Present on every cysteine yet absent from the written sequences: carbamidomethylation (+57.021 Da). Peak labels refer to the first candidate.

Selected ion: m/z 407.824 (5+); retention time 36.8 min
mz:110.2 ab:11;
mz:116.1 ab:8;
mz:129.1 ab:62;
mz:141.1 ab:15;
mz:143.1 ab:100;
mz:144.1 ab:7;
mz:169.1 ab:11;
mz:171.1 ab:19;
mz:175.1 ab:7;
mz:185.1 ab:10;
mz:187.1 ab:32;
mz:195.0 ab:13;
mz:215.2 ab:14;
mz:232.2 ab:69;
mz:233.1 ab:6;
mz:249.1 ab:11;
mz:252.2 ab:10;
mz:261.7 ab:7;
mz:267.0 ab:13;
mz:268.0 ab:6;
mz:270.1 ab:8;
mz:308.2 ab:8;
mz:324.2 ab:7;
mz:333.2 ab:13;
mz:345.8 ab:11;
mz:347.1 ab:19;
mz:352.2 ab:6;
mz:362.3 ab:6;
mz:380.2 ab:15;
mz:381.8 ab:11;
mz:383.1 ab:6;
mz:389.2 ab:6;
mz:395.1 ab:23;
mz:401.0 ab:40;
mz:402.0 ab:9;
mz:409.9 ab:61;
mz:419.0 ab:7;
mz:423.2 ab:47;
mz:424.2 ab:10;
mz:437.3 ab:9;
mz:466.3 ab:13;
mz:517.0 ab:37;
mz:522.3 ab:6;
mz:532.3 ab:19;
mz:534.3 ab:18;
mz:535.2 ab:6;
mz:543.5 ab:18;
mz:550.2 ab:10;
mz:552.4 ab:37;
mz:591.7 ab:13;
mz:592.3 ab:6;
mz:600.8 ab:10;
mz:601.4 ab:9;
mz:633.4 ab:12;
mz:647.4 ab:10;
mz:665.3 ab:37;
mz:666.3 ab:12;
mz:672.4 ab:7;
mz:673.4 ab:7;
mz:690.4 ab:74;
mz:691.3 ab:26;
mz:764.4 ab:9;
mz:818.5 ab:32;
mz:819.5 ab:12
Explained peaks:
175.1,y1 +R
232.2,y2 +G
347.1,y3 +D
532.3,y5 +GK
633.4,y6 +T
690.4,y7 +G
345.8,y7(2+)
818.5,y8 +K
409.9,y8(2+)
466.3,y9(2+) +I
517.0,y10(2+) +T
552.4,y11(2+) +A
401.0,y12(3+) +P
171.1,b2 +AV
550.2,b5 +LEH
672.4,y7-H2O
143.1,a2
522.3,a5
110.2,imm(H)
691.3,y7 iso1
819.5,y8 iso1
ID: AVLEHGLDPATIKGTGKDGR 0.99
Mods: none | Matched intensity: 52% | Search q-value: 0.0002

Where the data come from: Organisms in this study: Rhizobium sp. Leaf68 and Sphingomonas sp. Leaf257. Protease: trypsin. The spectra come from Orbitrap Fusion, and fragmentation was by HCD. Fragment tolerance: 0.5 m/z.